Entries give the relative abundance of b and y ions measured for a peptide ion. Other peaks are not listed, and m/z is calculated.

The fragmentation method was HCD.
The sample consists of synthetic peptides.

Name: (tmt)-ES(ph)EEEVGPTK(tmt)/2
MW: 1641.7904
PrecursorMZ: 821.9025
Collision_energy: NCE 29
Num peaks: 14
359.213 32 b1
376.276 25 y1
526.211 14 b2
574.376 30 y3
631.398 100 y4
655.254 8 b3
730.466 31 y5
784.296 17 b4
859.509 21 y6
913.339 19 b5
988.551 20 y7
1012.407 23 b6
1069.429 9 b7
1117.594 20 y8

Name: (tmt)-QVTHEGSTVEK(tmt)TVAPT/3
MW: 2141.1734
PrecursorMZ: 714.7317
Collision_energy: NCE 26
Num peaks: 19
217.118 97 y2
288.155 31 y3
348.206 12 b4²⁺
412.727 28 b5²⁺
441.238 16 b6²⁺
484.754 19 b7²⁺
535.277 19 b8²⁺
558.345 6 b3
584.812 22 b9²⁺
649.333 19 b10²⁺
695.404 9 b4
827.962 16 b11²⁺
845.529 9 y6
878.486 12 b12²⁺
928.020 50 b13²⁺
963.538 100 b14²⁺
974.572 16 y7
1073.640 6 y8
1318.742 3 y11

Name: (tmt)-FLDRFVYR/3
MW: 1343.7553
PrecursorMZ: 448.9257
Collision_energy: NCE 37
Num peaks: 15
175.119 92 y1
292.663 2 y4²⁺
338.182 60 y2
370.714 99 y5²⁺
377.239 77 b1
381.229 70 b4²⁺
428.227 5 y6²⁺
437.251 66 y3
454.763 23 b5²⁺
484.769 19 y7²⁺
504.297 24 b6²⁺
584.319 94 y4
585.829 26 b7²⁺
605.350 100 b3
908.519 14 b5

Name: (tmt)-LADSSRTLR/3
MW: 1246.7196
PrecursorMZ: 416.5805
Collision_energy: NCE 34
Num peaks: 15
175.119 34 y1
273.180 2 y4²⁺
288.203 4 y2
343.254 9 b1
360.212 100 y6²⁺
389.251 13 y3
414.291 13 b2
417.725 2 y7²⁺
430.245 5 b6²⁺
453.244 7 y8²⁺
480.769 5 b7²⁺
529.318 54 b3
537.311 10 b8²⁺
616.350 9 b4
703.382 2 b5

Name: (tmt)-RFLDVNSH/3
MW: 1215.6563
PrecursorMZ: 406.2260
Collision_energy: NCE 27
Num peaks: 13
156.077 95 y1
193.639 5 b1²⁺
243.109 13 y2
323.716 4 b3²⁺
357.152 6 y3
381.229 82 b4²⁺
430.763 15 b5²⁺
456.220 10 y4
487.785 100 b6²⁺
531.301 83 b7²⁺
571.247 8 y5
860.519 3 b5
974.562 5 b6

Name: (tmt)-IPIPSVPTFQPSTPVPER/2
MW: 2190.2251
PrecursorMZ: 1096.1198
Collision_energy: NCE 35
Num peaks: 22
175.119 5 y1
343.254 100 b1
401.214 6 y3
440.307 17 b2
553.391 28 b3
597.336 8 y5
678.351 4 y12²⁺
698.383 3 y6
737.476 6 b5
819.928 4 y15²⁺
836.544 8 b6
882.468 19 y8
1010.527 5 y9
1157.595 4 y10
1258.643 3 y11
1309.772 3 b10
1355.695 53 y12
1454.764 5 y13
1541.796 5 y14
1638.849 62 y15
1751.933 3 y16
1848.985 92 y17

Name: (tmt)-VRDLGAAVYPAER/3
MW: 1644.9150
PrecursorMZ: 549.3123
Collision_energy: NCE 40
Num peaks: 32
175.119 93 y1
236.629 22 y4²⁺
243.174 9 b2²⁺
300.687 52 b3²⁺
304.162 7 y2
318.161 4 y5²⁺
329.239 6 b1
357.229 2 b4²⁺
375.199 14 y3
385.740 12 b5²⁺
421.258 26 b6²⁺
456.777 73 b7²⁺
472.251 100 y4
485.340 2 b2
506.311 65 b8²⁺
587.843 33 b9²⁺
600.367 3 b3
635.315 43 y5
659.349 2 y12²⁺
671.888 3 b11²⁺
734.383 17 y6
736.409 6 b12²⁺
770.472 4 b5
805.420 11 y7
841.509 7 b6
876.457 4 y8
912.546 22 b7
933.479 8 y9
1011.615 11 b8
1046.563 7 y10
1161.590 3 y11
1174.678 4 b9

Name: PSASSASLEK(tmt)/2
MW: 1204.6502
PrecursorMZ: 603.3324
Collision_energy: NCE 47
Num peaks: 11
185.092 63 b2
256.129 18 b3
343.161 10 b4
376.276 100 y1
505.318 69 y2
618.402 23 y3
705.434 41 y4
776.472 13 y5
863.504 16 y6
950.536 10 y7
1108.605 6 y9